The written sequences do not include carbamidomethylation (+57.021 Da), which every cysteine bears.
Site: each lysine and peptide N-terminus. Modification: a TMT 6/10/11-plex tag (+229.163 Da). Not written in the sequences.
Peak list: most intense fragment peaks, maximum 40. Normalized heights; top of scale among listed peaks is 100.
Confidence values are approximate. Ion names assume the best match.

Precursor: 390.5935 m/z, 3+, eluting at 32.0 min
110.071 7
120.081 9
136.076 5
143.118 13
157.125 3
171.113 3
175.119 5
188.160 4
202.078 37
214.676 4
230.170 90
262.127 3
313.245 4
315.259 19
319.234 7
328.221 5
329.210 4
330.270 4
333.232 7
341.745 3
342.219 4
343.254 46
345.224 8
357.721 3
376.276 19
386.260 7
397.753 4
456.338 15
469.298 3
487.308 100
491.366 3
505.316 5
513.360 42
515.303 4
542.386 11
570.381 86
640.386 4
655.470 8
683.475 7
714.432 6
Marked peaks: 143.118 internal-IG-CO; 171.113 internal-IG; 230.170 intact tag; 315.259 a1; 329.210 y4²⁺; 343.254 b1; 357.721 y5²⁺; 376.276 y1; 456.338 b2; 469.298 y2-H2O; 487.308 y2; 513.360 b3; 542.386 a4; 570.381 b4; 640.386 y4-NH3; 714.432 y5
Sequences that fit:
  IIGGLE(-h2o)K (90%)
Modified residues: dehydration on E6
Elemental formula: C49[13C]8H98N10[15N]2O13
Calculated monoisotopic mass: 1168.7585 Da
Mass error: +0.1 ppm
Precursor neutral mass: 1168.759 Da
Order not shown by the fragments: none

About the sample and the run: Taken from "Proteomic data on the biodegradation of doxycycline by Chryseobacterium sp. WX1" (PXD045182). The sample material stems from Chryseobacterium sp. P567. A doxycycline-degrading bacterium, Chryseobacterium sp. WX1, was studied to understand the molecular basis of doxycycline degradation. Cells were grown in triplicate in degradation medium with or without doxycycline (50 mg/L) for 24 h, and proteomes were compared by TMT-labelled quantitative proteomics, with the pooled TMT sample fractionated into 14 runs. Sample details: strain: WX1; material: cells; time: 24 h; medium: doxycycline degradation medium. Digestion was done with trypsin. How were the spectra acquired? On Orbitrap Exploris 480, using HCD.